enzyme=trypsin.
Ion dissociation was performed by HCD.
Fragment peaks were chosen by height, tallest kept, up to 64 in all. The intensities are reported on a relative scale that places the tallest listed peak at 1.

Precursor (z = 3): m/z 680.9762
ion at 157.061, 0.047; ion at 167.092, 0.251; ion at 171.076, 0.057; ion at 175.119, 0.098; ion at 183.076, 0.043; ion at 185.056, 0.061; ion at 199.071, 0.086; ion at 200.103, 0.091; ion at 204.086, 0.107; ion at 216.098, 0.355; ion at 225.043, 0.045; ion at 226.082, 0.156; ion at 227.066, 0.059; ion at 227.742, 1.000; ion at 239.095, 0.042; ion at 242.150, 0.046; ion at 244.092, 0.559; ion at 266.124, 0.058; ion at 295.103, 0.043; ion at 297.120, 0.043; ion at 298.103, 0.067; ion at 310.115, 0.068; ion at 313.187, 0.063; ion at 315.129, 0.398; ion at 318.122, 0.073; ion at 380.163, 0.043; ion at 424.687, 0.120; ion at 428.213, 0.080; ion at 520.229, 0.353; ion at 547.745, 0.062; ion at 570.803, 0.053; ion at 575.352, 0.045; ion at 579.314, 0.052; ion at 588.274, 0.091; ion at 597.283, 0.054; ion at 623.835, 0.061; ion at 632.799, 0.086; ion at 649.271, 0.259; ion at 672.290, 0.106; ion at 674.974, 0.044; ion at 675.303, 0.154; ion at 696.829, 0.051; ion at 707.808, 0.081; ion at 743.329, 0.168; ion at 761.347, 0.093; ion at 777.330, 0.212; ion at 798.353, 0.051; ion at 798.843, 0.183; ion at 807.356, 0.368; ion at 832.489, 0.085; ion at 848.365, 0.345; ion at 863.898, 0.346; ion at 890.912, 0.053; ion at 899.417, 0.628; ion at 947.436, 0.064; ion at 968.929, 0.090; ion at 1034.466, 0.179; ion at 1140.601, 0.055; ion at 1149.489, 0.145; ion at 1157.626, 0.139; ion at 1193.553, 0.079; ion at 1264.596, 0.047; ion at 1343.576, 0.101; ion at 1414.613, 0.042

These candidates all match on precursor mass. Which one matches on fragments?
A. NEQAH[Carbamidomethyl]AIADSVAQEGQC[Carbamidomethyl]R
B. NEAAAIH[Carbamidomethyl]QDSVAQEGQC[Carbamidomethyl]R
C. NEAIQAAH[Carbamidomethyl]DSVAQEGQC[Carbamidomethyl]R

(C)
Matching the b and y ions to the spectrum gives 18 for A, 20 for B and 27 for C.

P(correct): 0.90
Peaks accounted for: y(16)^2 (899.42); b(2) (244.09); b(3) (315.13); y(14)^2 (807.36); a(2) (216.10); y(4) (520.23); y(15)^2 (863.90); y(7) (848.37); y(5) (649.27); y(6) (777.33); y(14)-NH3^2 (798.84); y(9) (1034.47); y(13)^2 (743.33); b(2)-H2O (226.08); precursor-NH3^3 (675.30); y(10) (1149.49); y(7)^2 (424.69); y(11)^2 (672.29); y(11) (1343.58); y(1) (175.12); b(14)^2 (761.35); internal QA (200.10); b(11)-H2O^2 (588.27); b(12)^2 (632.80); y(12)^2 (707.81); b(4) (428.21); b(11) (1193.55); y(2)-NH3 (318.12); internal H[Carbamidomethyl]D (310.12); b(3)-NH3 (298.10); y(8) (947.44); internal AIQ (313.19); b(10)^2 (547.75); b(2)-NH3 (227.07); internal AH[Carbamidomethyl] (266.12); b(11)^2 (597.28); y(14)-H2O^2 (798.35); b(13)^2 (696.83); b(12) (1264.60); internal IQ (242.15); precursor-H2O^3 (674.97); y(6)-H2O^2 (380.16); b(3)-H2O (297.12); y(12) (1414.61)